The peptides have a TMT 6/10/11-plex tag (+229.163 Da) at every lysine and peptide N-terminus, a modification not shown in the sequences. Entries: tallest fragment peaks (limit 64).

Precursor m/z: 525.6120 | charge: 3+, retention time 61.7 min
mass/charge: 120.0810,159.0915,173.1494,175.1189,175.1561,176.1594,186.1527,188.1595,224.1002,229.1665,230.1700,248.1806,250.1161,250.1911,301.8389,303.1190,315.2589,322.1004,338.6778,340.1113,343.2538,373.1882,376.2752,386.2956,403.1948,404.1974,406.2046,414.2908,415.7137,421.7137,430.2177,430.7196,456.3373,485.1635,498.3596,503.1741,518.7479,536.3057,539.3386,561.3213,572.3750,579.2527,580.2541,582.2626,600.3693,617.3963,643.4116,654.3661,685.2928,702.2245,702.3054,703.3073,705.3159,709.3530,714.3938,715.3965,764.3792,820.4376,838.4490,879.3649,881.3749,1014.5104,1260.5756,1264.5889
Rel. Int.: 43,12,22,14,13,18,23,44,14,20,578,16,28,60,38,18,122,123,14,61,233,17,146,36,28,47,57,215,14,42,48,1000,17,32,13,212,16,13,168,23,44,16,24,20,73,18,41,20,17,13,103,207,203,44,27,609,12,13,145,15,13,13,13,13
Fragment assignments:
W immonium 159.0915
intact tag 230.1700
a1 315.2589
int. PSD(+21.98) 322.1004
y3++ 338.6778
b1 343.2538
y4-H2O++ 373.1882
y1 376.2752
a2 386.2956
b2 414.2908
y5-H2O++ 421.7137
y5++ 430.7196
int. PSD(+21.98)Y 485.1635
y2 539.3386
a3 572.3750
b3 600.3693
b4 715.3965
Top candidate: LAWDPSDYK with a sodium ion in place of a proton (+21.982 Da) (unlocalised)
ID confidence: 0.90

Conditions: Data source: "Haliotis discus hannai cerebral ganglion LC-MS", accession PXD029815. Sample source (organism): Haliotis discus hannai. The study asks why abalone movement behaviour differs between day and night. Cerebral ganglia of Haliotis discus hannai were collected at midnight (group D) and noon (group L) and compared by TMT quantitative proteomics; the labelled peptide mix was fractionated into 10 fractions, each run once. Recorded for this sample: run type: fraction series; material: cerebral ganglion; time of day: 00:00 (group D) and 12:00 (group L) mixed in TMT set. Cleaved with trypsin. Acquisition: HCD on LTQ FT.